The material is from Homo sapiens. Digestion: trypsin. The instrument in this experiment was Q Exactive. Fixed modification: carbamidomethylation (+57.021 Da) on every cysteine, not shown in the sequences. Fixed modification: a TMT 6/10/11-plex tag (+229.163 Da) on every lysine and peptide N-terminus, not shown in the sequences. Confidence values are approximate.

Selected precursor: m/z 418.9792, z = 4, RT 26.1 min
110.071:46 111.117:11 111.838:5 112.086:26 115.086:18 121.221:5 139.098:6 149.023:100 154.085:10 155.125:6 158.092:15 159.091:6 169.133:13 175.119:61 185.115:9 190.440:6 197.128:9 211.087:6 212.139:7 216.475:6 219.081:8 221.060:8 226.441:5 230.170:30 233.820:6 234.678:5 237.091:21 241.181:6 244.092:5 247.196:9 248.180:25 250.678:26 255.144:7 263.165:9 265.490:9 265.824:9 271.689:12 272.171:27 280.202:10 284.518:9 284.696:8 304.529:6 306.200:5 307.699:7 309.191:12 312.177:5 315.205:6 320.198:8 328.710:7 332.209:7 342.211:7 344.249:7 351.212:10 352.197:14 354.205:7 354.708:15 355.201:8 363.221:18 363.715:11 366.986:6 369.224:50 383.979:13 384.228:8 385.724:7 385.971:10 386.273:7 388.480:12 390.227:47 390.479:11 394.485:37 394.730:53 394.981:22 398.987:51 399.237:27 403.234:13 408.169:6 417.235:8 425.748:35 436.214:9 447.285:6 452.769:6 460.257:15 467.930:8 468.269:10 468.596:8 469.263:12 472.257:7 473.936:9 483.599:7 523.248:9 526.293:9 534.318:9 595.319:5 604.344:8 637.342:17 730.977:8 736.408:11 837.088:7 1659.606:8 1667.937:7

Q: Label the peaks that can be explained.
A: 175.119 [y1+], 369.224 [y3+], 394.485 [precursor-H3PO4++++], 425.748 [y7++], 230.170 [intact tag], 272.171 [y2+], 112.086 [imm(R-NH3)], 363.221 [b4-H3PO4++], 637.342 [y5-NH3+], 158.092 [y1-NH3+], 460.257 [y8-H3PO4++], 352.197 [y3-NH3+], 271.689 [b2++], 736.408 [y6-NH3+], 351.212 [y3-H2O+], 263.165 [y4++], 185.115 [y3++], 320.198 [b3-NH3++], 417.235 [y7-NH3++], 386.273 [b1+], 328.710 [b3++], 255.144 [y2-NH3+]

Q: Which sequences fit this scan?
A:
1. RRNS[+79.9663]PVERPPR (0.99)

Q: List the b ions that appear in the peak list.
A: b1, b2 and b3.

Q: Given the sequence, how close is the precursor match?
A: Error -0.5 ppm vs. calculated m/z 418.9794.

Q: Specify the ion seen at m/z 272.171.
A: Ion: y2+. m/z: 272.171. Corresponds to the last 2 residues (PR), charge 1+.